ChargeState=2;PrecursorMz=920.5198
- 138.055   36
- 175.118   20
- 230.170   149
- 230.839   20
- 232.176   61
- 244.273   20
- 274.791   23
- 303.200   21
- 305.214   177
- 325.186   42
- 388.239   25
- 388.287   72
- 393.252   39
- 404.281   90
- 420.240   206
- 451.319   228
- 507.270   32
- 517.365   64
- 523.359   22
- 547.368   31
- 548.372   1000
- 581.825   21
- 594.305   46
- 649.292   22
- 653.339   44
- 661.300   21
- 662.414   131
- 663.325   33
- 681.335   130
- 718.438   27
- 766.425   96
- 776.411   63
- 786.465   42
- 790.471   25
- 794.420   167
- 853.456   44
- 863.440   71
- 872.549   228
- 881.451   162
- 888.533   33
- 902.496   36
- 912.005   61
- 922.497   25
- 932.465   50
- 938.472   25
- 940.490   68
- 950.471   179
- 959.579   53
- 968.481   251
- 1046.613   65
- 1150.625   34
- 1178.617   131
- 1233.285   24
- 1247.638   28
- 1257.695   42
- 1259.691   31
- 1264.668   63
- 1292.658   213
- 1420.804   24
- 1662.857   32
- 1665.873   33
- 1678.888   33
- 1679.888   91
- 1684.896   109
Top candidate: [+304.2071]-DSSSLSSPLNPK[+304.2071]
Assignment confidence: 99%
Molecular formula: C67[13C]14H136N16[15N]4O27
Calculated monoisotopic mass: 1839.0235 Da
Precursor mass error: +0.8 ppm
Share of listed intensity explained: 74%
Bond coverage: 10 of 11
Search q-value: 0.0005
From protein: Tyrosine-protein kinase BAZ1B (Baz1b, Q9Z277)
Location: 324-335
Residues whose order the peaks leave open: P8-L9
Annotated peaks: 305.214 = tag ion, 325.186 = internal PLN, 420.240 = b1, 451.319 = y1, 507.270 = b2, 548.372 = y2, 594.305 = b3, 653.339 = a4, 662.414 = y3, 663.325 = b4-H2O, 681.335 = b4, 766.425 = a5, 776.411 = b5-H2O, 794.420 = b5, 853.456 = a6, 863.440 = b6-H2O, 872.549 = y5, 881.451 = b6, 912.005 = precursor-NH3++, 940.490 = a7, 950.471 = b7-H2O, 959.579 = y6, 968.481 = b7, 1046.613 = y7, 1150.625 = a9, 1178.617 = b9, 1264.668 = a10, 1292.658 = b10, 1420.804 = y11

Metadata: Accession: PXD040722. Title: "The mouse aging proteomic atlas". The specimen is from Mus musculus. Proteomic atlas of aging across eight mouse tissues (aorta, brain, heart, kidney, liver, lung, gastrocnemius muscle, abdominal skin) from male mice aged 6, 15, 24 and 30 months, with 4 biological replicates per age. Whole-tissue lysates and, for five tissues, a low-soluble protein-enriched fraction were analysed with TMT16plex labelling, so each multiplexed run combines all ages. Experimental condition: strain: C57BL/6J; genotype: wild type; mixed in run: ages 6, 15, 24 and 30 months. Enzyme: trypsin. The experiment used Orbitrap Fusion Lumos as its mass spectrometer.